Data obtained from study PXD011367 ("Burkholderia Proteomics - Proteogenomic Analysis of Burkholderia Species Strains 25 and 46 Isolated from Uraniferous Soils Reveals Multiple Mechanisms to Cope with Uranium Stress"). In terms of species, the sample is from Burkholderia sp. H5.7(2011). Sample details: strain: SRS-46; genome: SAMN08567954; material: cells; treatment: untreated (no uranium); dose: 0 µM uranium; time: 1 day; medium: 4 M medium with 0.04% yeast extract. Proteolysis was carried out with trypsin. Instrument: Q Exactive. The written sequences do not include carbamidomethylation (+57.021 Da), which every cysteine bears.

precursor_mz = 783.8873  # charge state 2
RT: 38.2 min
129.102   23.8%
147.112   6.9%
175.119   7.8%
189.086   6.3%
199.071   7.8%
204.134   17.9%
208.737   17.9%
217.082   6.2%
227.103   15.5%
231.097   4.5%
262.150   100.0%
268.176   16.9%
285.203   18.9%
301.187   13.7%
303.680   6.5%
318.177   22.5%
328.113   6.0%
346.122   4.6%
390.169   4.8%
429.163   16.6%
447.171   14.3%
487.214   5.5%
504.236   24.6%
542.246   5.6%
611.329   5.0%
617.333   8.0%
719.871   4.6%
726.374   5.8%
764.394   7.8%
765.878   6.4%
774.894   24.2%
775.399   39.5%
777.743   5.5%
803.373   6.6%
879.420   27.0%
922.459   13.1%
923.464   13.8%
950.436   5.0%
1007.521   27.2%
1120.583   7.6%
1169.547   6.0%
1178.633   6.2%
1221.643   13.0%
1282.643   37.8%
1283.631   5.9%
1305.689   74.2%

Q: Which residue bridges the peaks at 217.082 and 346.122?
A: That is a gap of 129.040, so it matches glutamate (E) (residue mass 129.043).

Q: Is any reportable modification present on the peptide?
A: None.

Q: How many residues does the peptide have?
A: 14 residues long.

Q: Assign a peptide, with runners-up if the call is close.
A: DTETLKDFIGENGK
How sure: 99%

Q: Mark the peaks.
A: 129.102 y1-18, 147.112 y1, 189.086 a2, 199.071 b2-18, 204.134 y2, 217.082 b2, 318.177 y3, 328.113 b3-18, 346.122 b3, 429.163 b4-18, 447.171 b4, 487.214 y5-17, 504.236 y5, 542.246 b5-18, 611.329 y11^2, 617.333 y6, 726.374 y13^2, 764.394 y7, 774.894 precursor-18^2, 775.399 precursor-18^2 13C, 803.373 b7, 879.420 y8, 950.436 b8, 1007.521 y9, 1120.583 y10, 1221.643 y11

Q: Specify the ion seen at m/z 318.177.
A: The identity of the m/z 318.177 peak is y3: the last 3 residues (NGK), charge 1+.

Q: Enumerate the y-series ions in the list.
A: y1, y2, y3, y5, y6, y7, y8, y9, y10, y11 and y13.

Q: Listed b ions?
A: b2, b3, b4, b7 and b8.